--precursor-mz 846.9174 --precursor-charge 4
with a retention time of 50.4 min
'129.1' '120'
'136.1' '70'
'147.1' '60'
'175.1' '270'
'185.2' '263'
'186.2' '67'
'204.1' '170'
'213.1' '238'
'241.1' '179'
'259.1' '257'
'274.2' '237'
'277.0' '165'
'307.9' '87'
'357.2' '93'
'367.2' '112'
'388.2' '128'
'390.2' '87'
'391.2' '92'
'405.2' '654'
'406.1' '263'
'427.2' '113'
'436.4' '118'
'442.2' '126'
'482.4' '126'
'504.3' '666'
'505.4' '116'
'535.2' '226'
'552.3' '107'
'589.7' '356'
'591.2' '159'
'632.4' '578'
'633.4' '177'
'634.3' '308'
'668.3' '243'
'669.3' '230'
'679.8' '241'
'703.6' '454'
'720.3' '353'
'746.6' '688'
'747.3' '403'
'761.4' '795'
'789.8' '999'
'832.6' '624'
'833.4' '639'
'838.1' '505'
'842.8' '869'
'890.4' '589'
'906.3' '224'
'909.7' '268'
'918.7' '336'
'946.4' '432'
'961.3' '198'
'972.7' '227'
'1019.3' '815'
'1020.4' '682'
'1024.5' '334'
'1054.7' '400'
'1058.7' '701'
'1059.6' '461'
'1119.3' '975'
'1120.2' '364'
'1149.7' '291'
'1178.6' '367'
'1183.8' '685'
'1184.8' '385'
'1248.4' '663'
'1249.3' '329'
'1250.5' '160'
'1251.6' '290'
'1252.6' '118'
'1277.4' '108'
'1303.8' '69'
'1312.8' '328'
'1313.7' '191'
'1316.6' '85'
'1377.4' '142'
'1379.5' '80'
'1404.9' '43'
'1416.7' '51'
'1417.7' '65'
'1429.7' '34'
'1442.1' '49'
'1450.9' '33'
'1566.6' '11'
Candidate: IVNHLEKESQEFLRSPEAEEEEEQVMVR
Conf.: firm, 99%
PTMs: none
Molecular formula: C144H230N40O52S
Matched intensity: 56%
Bond coverage: 17 of 27
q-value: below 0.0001
Protein: Nestin (Nes, Q6P5H2)
Taxon: Mus musculus
Order not shown by the fragments: I1-V2, N3-L5, E6-E8, S9-Q10, E11-L13, R14-S15, P16-E17
Fragment matches: b20+++ 789.8, b19++ 1119.3, parent-H2O++++ 842.8, y8+ or b17++ 1019.3, y6+ 761.4, b19+++ 746.6, b20++ 1183.8, y4+ 504.3, b21++ 1248.4, y3+ 405.2, b21+++ 832.6, y7+ 890.4, y5+ 632.4, b18+++ 703.6, b18++ 1054.7, b10+ 1178.6, b23+++ 918.7, b22++ 1312.8, y1+ 175.1, y15++ 909.7, a2+ 185.2, b17+++ 679.8, b2+ 213.1, y2+ 274.2, b15++ 906.3, b24+++ 961.3, y5+ isotope 633.4, b23++ 1377.4, y3-NH3+ 388.2, b8++ 482.4, y4+ isotope 505.4, y10+ 1277.4, b22-H2O++ 1303.8, y23++ 1404.9

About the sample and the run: The sample under study is from Mus musculus. Sample details: strain: TX1072 female embryonic stem cell line or derived clone; material: embryonic stem cell nuclear extract; extract: anti-FLAG immunoprecipitation, on-bead digest. Proteins were cut into peptides with trypsin. Fragmentation by HCD; spectra measured on Orbitrap Fusion. Fragments were measured at unit resolution, so match them within 0.5 m/z.